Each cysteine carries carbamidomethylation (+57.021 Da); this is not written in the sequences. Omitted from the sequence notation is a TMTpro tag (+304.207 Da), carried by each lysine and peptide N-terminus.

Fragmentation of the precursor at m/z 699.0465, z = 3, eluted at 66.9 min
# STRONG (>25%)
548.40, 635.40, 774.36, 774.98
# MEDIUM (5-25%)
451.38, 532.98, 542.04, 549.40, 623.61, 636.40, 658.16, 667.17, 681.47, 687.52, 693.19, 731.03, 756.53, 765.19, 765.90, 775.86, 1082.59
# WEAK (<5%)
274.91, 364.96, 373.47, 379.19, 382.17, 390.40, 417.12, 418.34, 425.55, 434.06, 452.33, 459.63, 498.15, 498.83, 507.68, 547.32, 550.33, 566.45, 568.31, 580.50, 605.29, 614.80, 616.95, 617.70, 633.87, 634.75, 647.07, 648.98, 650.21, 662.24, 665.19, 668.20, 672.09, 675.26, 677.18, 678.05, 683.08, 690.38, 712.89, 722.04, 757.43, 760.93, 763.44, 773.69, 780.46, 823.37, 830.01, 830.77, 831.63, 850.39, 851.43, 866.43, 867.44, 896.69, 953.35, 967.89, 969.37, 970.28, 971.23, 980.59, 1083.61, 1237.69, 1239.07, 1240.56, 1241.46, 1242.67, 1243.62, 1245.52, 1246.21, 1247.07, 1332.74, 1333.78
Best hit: LM(+15.99)LSTSEYSQSPK
Est. probability: 99%
Modifications: oxidation on M2 | Elemental formula: C79[13C]14H153N17[15N]4O30S | Precursor error: +0.6 ppm | Intensity explained: 61% | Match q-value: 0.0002 | From protein: TP53-binding protein 1 (TP53BP1, Q12888) | Position in protein: 515-527 | Stretches of unproven order: L3-T5, S6-E7
Explained peaks:
274.91  y2++
418.34  b1
451.38  y1
452.33  y1 isotope
532.98  b7-H2O++
542.04  b7++
547.32  b2-H2O
548.40  y2
549.40  y2 isotope
623.61  b8++
635.40  y3
636.40  y3 isotope
667.17  b9++
693.19  parent-H2O+++
722.04  b10-H2O++
731.03  b10++
765.90  y11++
774.36  b11++
850.39  y5
851.43  y5 isotope
866.43  b5
1082.59  b7
1083.61  b7 isotope
1332.74  b9
1333.78  b9 isotope

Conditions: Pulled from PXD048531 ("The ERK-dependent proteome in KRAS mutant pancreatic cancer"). Sample source (organism): Homo sapiens. Sample conditions: material: cultured cells; health: pancreatic ductal adenocarcinoma (KRAS mutant); extract: total peptides (global proteome); multiplexed conditions: SCH772984 1 uM vs vehicle (DMSO), 1 h and 24 h; fraction: 16. The digest was prepared with trypsin. MS/MS on Orbitrap Fusion Lumos, fragmentation by CID. The fragment scans are low resolution (about ±0.5 m/z).